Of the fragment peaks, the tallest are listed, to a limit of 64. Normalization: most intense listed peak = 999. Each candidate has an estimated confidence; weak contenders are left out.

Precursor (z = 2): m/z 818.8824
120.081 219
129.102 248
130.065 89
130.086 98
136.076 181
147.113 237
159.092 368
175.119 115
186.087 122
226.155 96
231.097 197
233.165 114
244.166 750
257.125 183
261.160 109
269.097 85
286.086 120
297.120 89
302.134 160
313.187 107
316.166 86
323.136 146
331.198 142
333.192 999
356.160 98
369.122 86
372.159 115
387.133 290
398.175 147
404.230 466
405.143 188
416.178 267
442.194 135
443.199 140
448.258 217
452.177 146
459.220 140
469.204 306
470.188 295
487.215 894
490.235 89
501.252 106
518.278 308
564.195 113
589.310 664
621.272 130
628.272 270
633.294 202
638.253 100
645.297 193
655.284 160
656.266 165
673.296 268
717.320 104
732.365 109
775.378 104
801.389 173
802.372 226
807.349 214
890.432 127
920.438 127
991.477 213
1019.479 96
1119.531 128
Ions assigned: 147.113 = y1 +K, 244.166 = y2 +P, 490.235 = y4 +MD, 621.272 = y5 +M, 807.349 = y6 +W, 920.438 = y7 +I, 991.477 = y8 +A, 1119.531 = y9 +Q, 405.143 = b3 +[Acetyl]-M[Oxidation]NT, 717.320 = b6 +LQA, 129.102 = y1-H2O, 130.086 = y1-NH3, 226.155 = y2-H2O, 286.086 = b2-H2O, 387.133 = b3-H2O, 628.272 = b5-H2O, 313.187 = internal LQA, 564.195 = internal WMMD, 159.092 = W immonium
Leading candidate: [Acetyl]-M[Oxidation]NTLQAIWMMDPK
Confidence: more likely than not, 80%
Other contenders: none of these (less likely, 20%)
Observed mass: 1635.750 Da

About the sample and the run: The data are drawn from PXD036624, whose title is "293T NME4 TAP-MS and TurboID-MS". The sample was taken from Homo sapiens. Protease used: trypsin. Setup: Q Exactive HF, HCD.